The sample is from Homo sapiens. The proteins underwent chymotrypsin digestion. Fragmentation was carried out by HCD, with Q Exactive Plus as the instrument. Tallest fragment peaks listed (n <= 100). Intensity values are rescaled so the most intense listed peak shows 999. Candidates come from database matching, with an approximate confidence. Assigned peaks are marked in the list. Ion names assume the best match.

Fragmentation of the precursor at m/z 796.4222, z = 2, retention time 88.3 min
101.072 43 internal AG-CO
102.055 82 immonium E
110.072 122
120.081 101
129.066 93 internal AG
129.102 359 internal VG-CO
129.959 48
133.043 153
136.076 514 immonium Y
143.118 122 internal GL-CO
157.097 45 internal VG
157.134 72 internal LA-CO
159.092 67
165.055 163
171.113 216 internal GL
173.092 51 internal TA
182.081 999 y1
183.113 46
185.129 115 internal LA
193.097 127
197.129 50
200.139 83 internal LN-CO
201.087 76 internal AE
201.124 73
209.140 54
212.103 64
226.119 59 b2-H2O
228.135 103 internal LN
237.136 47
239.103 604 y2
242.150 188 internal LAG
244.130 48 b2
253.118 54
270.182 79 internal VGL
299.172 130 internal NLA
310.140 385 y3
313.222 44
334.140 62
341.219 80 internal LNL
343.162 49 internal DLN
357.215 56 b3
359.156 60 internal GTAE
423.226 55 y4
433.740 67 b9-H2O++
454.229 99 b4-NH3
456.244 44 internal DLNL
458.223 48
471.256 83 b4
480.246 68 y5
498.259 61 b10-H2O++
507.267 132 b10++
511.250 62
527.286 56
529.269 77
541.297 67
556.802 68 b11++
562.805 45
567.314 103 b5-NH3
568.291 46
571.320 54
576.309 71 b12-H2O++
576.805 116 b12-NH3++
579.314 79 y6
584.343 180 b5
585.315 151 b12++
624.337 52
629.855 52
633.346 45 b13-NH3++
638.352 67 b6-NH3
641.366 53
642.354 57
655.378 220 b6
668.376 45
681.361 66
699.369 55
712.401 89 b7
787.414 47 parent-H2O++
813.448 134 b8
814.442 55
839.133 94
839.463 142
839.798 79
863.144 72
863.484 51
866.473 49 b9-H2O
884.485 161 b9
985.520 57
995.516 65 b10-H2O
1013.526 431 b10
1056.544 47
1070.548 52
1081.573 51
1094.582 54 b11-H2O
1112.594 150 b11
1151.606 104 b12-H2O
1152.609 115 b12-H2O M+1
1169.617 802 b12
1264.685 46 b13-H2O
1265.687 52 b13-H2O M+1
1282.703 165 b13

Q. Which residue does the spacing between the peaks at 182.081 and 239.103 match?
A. It works out to 57.022, which fits glycine (G) (residue mass 57.021).

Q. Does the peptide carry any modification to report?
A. No modifications to list.

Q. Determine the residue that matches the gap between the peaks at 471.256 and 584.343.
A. A difference of 113.087 is observed; it matches leucine or isoleucine (L/I), residue mass 113.084.

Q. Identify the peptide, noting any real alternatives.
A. KDLNLAGTAEVGLAGY
Confidence: 99%
Other candidates: none found

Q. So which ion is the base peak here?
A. The annotation at m/z 182.081 is y1, which stands for the last residue (Y), charge 1+.